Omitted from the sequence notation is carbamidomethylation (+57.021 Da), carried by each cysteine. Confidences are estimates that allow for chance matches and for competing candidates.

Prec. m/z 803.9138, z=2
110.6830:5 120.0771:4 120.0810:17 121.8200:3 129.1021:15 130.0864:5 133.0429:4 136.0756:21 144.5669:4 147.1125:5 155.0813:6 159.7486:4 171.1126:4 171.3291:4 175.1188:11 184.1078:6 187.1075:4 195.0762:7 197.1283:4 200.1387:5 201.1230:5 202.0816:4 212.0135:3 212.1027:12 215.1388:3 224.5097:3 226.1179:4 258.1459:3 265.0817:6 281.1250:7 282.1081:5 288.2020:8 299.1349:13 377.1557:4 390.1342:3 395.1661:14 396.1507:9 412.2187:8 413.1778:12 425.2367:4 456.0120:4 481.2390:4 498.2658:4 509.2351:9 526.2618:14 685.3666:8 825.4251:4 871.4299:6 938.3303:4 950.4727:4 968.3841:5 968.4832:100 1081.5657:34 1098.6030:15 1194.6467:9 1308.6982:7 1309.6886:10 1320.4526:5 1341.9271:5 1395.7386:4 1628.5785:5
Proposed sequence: NPSNILPGEFYISR - 99%
Share of listed intensity explained: 68%
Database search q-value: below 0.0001
From protein: FERRY endosomal RAB5 effector complex subunit 3 (A0A8C4GUZ0)
Protein positions: 410-423
Species: Dicentrarchus labrax
Precursor neutral mass: 1605.813 Da
Explained peaks:
110.6830 5 unknown
120.0771 4 unknown
120.0810 17 immonium F
121.8200 3 unknown
129.1021 15 unknown
130.0864 5 unknown
133.0429 4 unknown
136.0756 21 immonium Y
144.5669 4 unknown
147.1125 5 unknown
155.0813 6 int PG
159.7486 4 unknown
171.1126 4 unknown
171.3291 4 unknown
175.1188 11 y1
184.1078 6 a2
187.1075 4 unknown
195.0762 7 b2-NH3
197.1283 4 unknown
200.1387 5 unknown
201.1230 5 int IS
202.0816 4 int SN
212.0135 3 unknown
212.1027 12 b2
215.1388 3 unknown
224.5097 3 unknown
226.1179 4 unknown
258.1459 3 unknown
265.0817 6 unknown
281.1250 7 b3-H2O
282.1081 5 b3-NH3
288.2020 8 unknown
299.1349 13 b3
377.1557 4 unknown
390.1342 3 unknown
395.1661 14 b4-H2O
396.1507 9 b4-NH3
412.2187 8 int PSNI
413.1778 12 b4
425.2367 4 unknown
456.0120 4 unknown
481.2390 4 unknown
498.2658 4 a5
509.2351 9 b5-NH3
526.2618 14 b5
685.3666 8 y5
825.4251 4 unknown
871.4299 6 y7
938.3303 4 unknown
950.4727 4 y8-H2O
968.3841 5 unknown
968.4832 100 y8
1081.5657 34 y9
1098.6030 15 unknown
1194.6467 9 y10
1308.6982 7 y11
1309.6886 10 unknown
1320.4526 5 unknown
1341.9271 5 unknown
1395.7386 4 y12
1628.5785 5 unknown

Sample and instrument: The sample was taken from Dicentrarchus labrax. Recorded for this sample: material: liver; time: 85 days of feeding. Digestion protease: trypsin. What were the spectra measured on? Q Exactive.